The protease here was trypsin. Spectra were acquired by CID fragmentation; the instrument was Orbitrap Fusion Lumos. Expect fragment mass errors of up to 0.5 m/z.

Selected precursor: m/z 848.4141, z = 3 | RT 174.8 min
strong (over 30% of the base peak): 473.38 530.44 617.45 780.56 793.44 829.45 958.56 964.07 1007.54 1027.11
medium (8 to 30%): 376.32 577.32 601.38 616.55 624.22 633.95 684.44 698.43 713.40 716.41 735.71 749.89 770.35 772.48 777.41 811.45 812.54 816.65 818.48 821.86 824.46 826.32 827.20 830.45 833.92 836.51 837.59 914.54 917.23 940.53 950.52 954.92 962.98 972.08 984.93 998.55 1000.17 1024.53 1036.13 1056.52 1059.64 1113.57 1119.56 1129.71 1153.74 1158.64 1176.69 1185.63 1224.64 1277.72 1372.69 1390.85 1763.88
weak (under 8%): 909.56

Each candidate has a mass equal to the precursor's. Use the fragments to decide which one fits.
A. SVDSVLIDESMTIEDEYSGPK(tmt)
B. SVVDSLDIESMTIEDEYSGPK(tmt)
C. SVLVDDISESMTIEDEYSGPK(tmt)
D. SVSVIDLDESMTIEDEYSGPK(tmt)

(B)
b and y ions matched in the spectrum: 21 for A, 24 for B, 19 for C and 21 for D.

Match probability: 99%
Matched peaks: 530.44: y3, 473.38: y2, 617.45: y4, 793.44: y12^2+, 829.45: b8, 958.56: b9, 964.07: b17^2+, 780.56: y5, 1027.11: b19-H2O^2+, 1007.54: b18^2+, 684.44: y10^2+, 1176.69: b11, 1158.64: b11-H2O, 830.45: b8 iso1, 716.41: b7, 811.45: b8-H2O, 1763.88: b16, 1036.13: b19^2+, 914.54: y14^2+, 376.32: y1, 972.08: y15^2+, 1372.69: b13-H2O, 749.89: y11^2+, 1277.72: b12, 577.32: y8^2+, 998.55: b18-H2O^2+, 940.53: b9-H2O, 1024.53: y7, 601.38: b6, 698.43: b7-H2O, 1129.71: y18^2+, 1390.85: b13, 812.54: b8-H2O iso1, 633.95: y9^2+, 962.98: y15-H2O^2+, 1153.74: y8, 909.56: y6